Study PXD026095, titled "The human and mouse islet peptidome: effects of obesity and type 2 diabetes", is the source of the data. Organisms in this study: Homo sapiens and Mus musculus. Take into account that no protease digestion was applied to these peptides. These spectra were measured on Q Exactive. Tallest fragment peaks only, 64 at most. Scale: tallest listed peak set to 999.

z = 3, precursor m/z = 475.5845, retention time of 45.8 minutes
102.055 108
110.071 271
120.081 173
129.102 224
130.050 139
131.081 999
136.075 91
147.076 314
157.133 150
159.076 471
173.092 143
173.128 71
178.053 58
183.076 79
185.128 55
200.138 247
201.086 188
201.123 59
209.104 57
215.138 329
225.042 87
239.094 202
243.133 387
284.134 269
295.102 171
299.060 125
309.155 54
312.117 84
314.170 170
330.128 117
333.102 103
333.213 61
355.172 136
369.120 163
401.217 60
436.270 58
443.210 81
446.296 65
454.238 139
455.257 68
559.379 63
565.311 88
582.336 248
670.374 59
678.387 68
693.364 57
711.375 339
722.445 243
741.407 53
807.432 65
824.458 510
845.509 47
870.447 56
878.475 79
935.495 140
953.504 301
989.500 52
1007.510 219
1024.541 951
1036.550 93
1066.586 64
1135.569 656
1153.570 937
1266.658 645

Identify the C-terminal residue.
Glutamine [Q].

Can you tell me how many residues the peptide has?
The peptide has 13 residues.

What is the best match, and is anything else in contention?
SAIEAELEKVAHQ - high, 99%

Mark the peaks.
147.076 -> y1 +Q, 284.134 -> y2 +H, 355.172 -> y3 +A, 454.238 -> y4 +V, 582.336 -> y5 +K, 711.375 -> y6 +E, 824.458 -> y7 +L, 953.504 -> y8 +E, 1024.541 -> y9 +A, 1153.570 -> y10 +E, 1266.658 -> y11 +I, 159.076 -> b2 +SA, 130.050 -> y1-NH3, 565.311 -> y5-NH3, 693.364 -> y6-H2O, 807.432 -> y7-NH3, 935.495 -> y8-H2O, 1007.510 -> y9-NH3, 1135.569 -> y10-H2O, 131.081 -> a2, 157.133 -> AI-CO internal, 173.092 -> EA-CO internal, 183.076 -> EA-H2O internal, 185.128 -> AI internal, 201.086 -> EA internal, 209.104 -> AH internal, 215.138 -> IE-CO internal, 243.133 -> IE internal, 312.117 -> EAE-H2O internal, 314.170 -> AIE internal, 330.128 -> EAE internal, 443.210 -> IEAE internal, 102.055 -> E immonium, 110.071 -> H immonium

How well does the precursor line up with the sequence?
m/z (calc) = 475.5842; error = +0.7 ppm.

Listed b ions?
b2.

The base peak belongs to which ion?
For m/z 131.081, the assignment is a2: the first 2 residues (SA), charge 1+, minus CO.